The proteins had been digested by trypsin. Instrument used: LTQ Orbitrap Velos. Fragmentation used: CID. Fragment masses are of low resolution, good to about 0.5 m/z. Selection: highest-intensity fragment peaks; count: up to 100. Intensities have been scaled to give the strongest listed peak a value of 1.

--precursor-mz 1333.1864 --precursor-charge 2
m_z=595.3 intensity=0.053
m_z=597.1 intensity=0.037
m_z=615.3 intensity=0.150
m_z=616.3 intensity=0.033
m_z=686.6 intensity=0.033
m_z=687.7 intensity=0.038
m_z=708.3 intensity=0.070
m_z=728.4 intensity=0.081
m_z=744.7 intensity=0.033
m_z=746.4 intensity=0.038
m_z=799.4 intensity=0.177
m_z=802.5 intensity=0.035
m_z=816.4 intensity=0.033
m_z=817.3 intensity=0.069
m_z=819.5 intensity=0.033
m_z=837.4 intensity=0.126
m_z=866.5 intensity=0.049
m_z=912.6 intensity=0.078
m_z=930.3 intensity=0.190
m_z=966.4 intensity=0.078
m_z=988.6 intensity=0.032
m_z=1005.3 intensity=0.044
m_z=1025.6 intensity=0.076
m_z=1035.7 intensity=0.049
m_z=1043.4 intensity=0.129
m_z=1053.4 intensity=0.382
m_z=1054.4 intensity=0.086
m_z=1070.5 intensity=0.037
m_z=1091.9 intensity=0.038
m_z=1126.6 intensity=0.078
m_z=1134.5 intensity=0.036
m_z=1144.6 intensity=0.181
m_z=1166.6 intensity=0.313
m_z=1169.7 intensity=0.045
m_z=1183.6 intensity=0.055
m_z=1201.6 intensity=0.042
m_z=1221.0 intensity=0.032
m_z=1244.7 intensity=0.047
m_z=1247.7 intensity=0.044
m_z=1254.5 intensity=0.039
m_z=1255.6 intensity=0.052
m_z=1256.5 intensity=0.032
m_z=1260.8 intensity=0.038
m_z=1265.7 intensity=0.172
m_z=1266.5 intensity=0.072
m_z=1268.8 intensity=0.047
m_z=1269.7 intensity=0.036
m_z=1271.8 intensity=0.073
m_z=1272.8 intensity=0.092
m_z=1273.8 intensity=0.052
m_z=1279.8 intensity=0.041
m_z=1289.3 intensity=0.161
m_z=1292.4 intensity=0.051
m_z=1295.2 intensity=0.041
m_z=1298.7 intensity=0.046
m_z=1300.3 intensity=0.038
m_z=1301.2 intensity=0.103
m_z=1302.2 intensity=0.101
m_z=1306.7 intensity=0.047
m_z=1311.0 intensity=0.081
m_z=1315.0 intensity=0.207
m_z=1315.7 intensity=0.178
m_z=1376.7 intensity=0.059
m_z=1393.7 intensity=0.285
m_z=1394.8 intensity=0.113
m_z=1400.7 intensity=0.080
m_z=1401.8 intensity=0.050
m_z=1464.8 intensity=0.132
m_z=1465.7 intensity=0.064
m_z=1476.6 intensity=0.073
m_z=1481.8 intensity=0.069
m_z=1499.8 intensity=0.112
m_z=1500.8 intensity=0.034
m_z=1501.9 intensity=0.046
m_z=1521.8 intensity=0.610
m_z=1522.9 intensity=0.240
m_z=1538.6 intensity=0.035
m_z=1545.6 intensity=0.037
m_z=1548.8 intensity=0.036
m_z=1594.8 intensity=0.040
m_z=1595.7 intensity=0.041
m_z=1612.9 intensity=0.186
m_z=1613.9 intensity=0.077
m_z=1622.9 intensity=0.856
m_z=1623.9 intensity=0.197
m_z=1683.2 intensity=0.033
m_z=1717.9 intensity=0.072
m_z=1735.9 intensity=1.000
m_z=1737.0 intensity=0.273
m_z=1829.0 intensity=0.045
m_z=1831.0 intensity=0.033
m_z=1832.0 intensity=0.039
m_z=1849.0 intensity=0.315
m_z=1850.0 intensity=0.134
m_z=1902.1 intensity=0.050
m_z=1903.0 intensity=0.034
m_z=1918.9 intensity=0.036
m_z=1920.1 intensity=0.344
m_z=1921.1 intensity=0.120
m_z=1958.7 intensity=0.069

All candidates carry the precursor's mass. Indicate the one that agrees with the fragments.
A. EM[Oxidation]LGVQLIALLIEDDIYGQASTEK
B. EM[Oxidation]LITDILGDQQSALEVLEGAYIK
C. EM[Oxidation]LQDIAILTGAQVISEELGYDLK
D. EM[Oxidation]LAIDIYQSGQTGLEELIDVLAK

Answer: C
Matched b and y ions by option: 2 for A, 4 for B, 26 for C and 4 for D.

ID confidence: 99%
Explained peaks:
595.3: y5
615.3: b5-H2O
708.3: y6
728.4: b6-H2O
746.4: b6
799.4: b7-H2O
817.3: b7
819.5: y7-H2O
837.4: y7
912.6: b8-H2O
930.3: b8
966.4: y8
1025.6: b9-H2O
1043.4: b9
1053.4: y9
1054.4: y9 iso1
1126.6: b10-H2O
1144.6: b10
1166.6: y10
1183.6: b11-H2O
1201.6: b11
1244.7: a12
1247.7: y11-H2O
1255.6: b12-NH3
1256.5: b12-NH3 iso1
1265.7: y11
1266.5: y11 iso1
1272.8: b12
1273.8: b12 iso1
1376.7: y12-NH3
1393.7: y12
1394.8: y12 iso1
1400.7: b13
1401.8: b13 iso1
1464.8: y13
1465.7: y13 iso1
1481.8: b14-H2O
1499.8: b14
1500.8: b14 iso1
1521.8: y14
1522.9: y14 iso1
1594.8: b15-H2O
1595.7: b15-H2O iso1
1612.9: b15
1613.9: b15 iso1
1622.9: y15
1623.9: y15 iso1
1717.9: y16-H2O
1735.9: y16
1737.0: y16 iso1
1829.0: b17
1831.0: y17-H2O
1849.0: y17
1850.0: y17 iso1
1902.1: y18-H2O
1920.1: y18
1921.1: y18 iso1